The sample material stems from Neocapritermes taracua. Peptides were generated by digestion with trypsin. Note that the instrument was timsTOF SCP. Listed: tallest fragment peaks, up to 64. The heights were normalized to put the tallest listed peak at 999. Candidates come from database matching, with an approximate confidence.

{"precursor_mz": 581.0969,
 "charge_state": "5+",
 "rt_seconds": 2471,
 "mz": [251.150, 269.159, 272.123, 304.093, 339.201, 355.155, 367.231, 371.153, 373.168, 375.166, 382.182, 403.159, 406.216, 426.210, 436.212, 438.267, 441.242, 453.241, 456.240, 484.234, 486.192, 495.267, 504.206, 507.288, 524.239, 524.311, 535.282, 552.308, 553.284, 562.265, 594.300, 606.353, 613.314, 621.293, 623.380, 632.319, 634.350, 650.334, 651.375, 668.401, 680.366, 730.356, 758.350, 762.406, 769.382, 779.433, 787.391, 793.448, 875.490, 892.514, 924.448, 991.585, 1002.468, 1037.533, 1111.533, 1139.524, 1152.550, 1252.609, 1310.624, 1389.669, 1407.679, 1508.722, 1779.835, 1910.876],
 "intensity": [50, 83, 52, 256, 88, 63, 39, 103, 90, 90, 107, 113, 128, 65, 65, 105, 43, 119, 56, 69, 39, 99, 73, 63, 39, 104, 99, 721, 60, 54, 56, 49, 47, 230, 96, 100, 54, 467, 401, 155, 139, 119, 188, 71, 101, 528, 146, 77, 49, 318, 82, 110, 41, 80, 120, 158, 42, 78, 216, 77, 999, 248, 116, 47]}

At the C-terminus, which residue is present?
Histidine (H)

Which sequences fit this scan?
VPLGANVQIVMGDVTPASDLHHPFHLH
Probability: 99%

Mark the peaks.
ion	m/z
y2-H2O+	251.150
y2+	269.159
GDV internal	272.123
MGD internal	304.093
PLGA internal	339.201
b4+	367.231
PASD internal	371.153
GDVT internal	373.168
HPF internal	382.182
VMGD internal	403.159
y3+	406.216
b5+	438.267
PLGAN internal	453.241
PASDL internal	484.234
PFHL internal	495.267
a6+	524.311
b6-NH3+	535.282
b6+	552.308
y4+	553.284
PASDLH internal	621.293
a7+	623.380
b7-NH3+	634.350
y5+	650.334
b7+	651.375
b8-NH3+	762.406
b8+	779.433
y6+	787.391
b9-NH3+	875.490
b9+	892.514
y7+	924.448
b10+	991.585
y8+	1037.533
y9+	1152.550
y11+	1310.624
y12-H2O+	1389.669
y12+	1407.679
y13+	1508.722
y16+	1779.835
y17+	1910.876